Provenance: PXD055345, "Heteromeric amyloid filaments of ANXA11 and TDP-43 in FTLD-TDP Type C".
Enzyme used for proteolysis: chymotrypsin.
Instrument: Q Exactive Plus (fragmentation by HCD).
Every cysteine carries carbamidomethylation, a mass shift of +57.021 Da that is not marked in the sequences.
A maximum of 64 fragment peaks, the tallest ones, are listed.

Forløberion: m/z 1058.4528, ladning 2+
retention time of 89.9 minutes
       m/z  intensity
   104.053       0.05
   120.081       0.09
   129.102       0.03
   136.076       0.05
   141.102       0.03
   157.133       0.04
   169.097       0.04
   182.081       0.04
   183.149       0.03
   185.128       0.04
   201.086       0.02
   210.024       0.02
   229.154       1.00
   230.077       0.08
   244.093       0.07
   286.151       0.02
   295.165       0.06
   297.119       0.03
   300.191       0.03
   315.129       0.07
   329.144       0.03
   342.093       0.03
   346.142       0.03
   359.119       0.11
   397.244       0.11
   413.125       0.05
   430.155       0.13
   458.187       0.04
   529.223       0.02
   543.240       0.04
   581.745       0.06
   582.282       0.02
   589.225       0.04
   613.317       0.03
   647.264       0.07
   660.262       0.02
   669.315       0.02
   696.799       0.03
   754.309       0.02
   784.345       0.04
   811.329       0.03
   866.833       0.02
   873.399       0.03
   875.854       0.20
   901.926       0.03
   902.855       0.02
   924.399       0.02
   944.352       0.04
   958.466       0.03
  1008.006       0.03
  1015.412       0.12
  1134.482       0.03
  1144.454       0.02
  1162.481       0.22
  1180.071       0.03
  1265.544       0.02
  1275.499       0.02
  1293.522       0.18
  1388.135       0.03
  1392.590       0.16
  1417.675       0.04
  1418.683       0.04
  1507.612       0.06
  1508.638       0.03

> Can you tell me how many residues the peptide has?
Its length is 18 residues.

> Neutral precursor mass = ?
Take the m/z, subtract 1.00728, multiply what remains by 2, and you get 2114.891 Da.

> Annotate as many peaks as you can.
m/z 182.081: y1+ +Y
m/z 295.165: y2+ +I
m/z 582.282: b5+
m/z 669.315: b6+ +S
m/z 784.345: b7+ +D
m/z 1015.412: b9+ +CA
m/z 1162.481: b10+ +F
m/z 581.745: b10++
m/z 1293.522: b11+ +M
m/z 647.264: b11++
m/z 1392.590: b12+ +V
m/z 696.799: b12++
m/z 1507.612: b13+ +D
m/z 754.309: b13++
m/z 811.329: b14++ +N
m/z 875.854: b15++ +E
m/z 1275.499: b11-H2O+
m/z 902.855: b16-NH3++
m/z 1134.482: a10+
m/z 297.119: internal NEA-H2O
m/z 315.129: internal NEA
m/z 329.144: internal VDN
m/z 346.142: internal MVD
m/z 359.119: internal DNE
m/z 430.155: internal DNEA
m/z 458.187: internal VDNE
m/z 104.053: M immonium
m/z 120.081: F immonium
m/z 136.076: Y immonium

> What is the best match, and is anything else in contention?
TTLEHSDCAFMVDNEAIY
ID confidence: 0.99

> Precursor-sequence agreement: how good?
Against the calculated m/z of 1058.4535, the error is -0.7 ppm.

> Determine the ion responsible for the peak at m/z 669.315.
The peak at m/z 669.315 belongs to b6+, i.e. the first 6 residues (TTLEHS), charge 1+.

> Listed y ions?
y1 and y2.

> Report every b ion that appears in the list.
b5, b6, b7, b9, b10, b11, b12, b13, b14 and b15.